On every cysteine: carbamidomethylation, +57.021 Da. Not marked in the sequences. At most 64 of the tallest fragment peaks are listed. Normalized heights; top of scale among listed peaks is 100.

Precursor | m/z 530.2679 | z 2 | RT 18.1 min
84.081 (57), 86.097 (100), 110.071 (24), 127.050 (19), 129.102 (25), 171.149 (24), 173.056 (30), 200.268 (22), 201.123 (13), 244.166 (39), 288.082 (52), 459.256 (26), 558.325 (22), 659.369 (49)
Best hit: GDDLTVTNPK
Certainty: 99%
PTMs: none
Chemical formula: C44H74N12O18
Calculated mass: 1058.5244 Da
Bonds covered: 6 of 9
Neutral mass: 1058.521 Da
Order taken from the database: G1-D2, T7-N8, P9-K10
Peak identities: 86.10: immonium L/I | 84.08: immonium K-NH3 | 288.08: b3 | 659.37: y6 | 244.17: y2 | 173.06: b2 | 459.26: y4 | 129.10: y1-H2O | 558.33: y5 | 201.12: int(TV)

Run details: Taxon: Homo sapiens. Recorded for this sample: material: neutrophil extracellular trap proteins (nuclease-released); treatment: A23187 (calcium ionophore); dose: 3.8 µM; time: 4 h stimulation; medium: RPMI 1640 with 2% human AB serum. Protease used: trypsin. Mass spectrometer: Q Exactive.